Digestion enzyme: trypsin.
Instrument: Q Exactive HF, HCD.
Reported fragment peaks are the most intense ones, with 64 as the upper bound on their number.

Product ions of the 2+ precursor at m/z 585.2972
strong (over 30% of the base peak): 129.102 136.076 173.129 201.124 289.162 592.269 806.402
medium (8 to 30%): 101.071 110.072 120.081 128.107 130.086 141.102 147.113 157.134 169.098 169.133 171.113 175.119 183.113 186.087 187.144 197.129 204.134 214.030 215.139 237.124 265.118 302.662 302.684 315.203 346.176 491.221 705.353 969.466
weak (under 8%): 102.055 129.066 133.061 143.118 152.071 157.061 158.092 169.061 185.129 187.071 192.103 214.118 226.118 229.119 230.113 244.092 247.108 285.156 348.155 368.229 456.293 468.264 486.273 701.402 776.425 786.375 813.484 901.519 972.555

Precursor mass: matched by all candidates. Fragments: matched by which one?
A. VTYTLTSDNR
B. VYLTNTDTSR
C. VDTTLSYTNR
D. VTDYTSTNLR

Choose A, VTYTLTSDNR. b and y ions matched in the spectrum: 8 for A, 1 for B, 2 for C and 3 for D.

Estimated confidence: 99%
Peak assignments: imm Y 136.076, y1-NH3 158.092, a2 173.129, y1 175.119, b2-H2O 183.113, int(TL-CO) 187.144, int(TL-H2O) 197.129, b2 201.124, int(TL) 215.139, int(TY-CO) 237.124, int(TY-H2O) 247.108, int(TY) 265.118, y2 289.162, b3-H2O 346.176, y4 491.221, y5 592.269, y6 705.353, y7 806.402, y8 969.466